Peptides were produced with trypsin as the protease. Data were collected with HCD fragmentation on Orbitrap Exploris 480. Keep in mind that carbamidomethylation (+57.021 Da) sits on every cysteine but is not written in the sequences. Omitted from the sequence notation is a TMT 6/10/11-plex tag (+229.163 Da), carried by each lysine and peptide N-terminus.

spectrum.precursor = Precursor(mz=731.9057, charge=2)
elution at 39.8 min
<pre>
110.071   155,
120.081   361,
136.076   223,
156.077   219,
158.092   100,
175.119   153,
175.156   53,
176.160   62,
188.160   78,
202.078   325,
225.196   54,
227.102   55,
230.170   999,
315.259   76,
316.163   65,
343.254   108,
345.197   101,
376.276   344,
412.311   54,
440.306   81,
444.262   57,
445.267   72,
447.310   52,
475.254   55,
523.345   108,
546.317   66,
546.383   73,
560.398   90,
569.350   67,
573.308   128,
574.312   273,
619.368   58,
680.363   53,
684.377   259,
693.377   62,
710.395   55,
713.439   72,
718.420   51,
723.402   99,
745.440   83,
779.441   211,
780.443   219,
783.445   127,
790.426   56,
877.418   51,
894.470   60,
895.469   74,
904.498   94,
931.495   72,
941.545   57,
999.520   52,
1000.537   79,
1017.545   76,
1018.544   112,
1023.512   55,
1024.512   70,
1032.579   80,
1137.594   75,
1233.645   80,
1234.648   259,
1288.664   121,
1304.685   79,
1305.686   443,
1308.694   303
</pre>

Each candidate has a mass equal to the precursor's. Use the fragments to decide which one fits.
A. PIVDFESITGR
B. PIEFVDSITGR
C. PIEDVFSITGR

C, which is PIEDVFSITGR. Ion types: b and y; matched: 4 for A, 6 for B and 9 for C.

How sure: very strong, 99%
Interpreted peaks:
- intact tag, 230.170
- imm F, 120.081
- b4+, 684.377
- y7+, 779.441
- y1+, 175.119
- b5+, 783.445
- y1-NH3+, 158.092
- parent-NH3++, 723.402
- b2+, 440.306
- b7+, 1017.545
- y9+ iso1, 1024.512
- b3+, 569.350
- y3-NH3+, 316.163
- y8+, 894.470
- y9+, 1023.512
- a2+, 412.311